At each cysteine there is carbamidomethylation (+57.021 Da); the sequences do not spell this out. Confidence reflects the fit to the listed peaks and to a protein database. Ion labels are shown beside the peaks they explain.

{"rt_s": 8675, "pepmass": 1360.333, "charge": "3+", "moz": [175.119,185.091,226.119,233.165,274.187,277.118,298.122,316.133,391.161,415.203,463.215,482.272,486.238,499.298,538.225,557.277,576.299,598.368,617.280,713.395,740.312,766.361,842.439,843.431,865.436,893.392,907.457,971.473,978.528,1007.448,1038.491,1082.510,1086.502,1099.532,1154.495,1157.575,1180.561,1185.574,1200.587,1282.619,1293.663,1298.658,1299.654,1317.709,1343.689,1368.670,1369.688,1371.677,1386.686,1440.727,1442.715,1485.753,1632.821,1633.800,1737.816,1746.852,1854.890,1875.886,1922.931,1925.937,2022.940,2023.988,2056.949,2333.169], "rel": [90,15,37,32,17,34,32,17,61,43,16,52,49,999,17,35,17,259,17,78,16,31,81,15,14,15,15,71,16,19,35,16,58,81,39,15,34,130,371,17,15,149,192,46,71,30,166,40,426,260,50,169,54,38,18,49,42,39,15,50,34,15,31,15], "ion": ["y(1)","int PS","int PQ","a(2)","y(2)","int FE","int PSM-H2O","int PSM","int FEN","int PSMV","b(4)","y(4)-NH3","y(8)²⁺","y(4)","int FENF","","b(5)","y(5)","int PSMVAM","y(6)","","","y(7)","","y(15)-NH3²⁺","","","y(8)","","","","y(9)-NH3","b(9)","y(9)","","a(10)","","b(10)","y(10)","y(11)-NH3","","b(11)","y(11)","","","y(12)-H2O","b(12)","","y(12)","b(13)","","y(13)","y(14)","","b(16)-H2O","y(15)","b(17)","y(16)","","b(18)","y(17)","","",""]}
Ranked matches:
- FLSDLVNCHVIAAPSMVAMFENFVSVTQEEDVPQVR: very strong
Modifications: only the fixed ones
Molecular formula: C180H280N46O56S3
Calculated monoisotopic mass: 4077.9638 Da
Bond coverage: 25 of 35
Neutral mass: 4077.977 Da
Order not shown by the fragments: F1-D4, V6-H9, P14-V17, P33-Q34

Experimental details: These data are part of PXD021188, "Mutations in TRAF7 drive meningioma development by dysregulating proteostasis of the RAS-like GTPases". The specimen is from Homo sapiens. Sample conditions: material: primary meningeal cells; extract: tryptic digest, total proteome. Proteins were digested with trypsin. Instrument used: Q Exactive HF.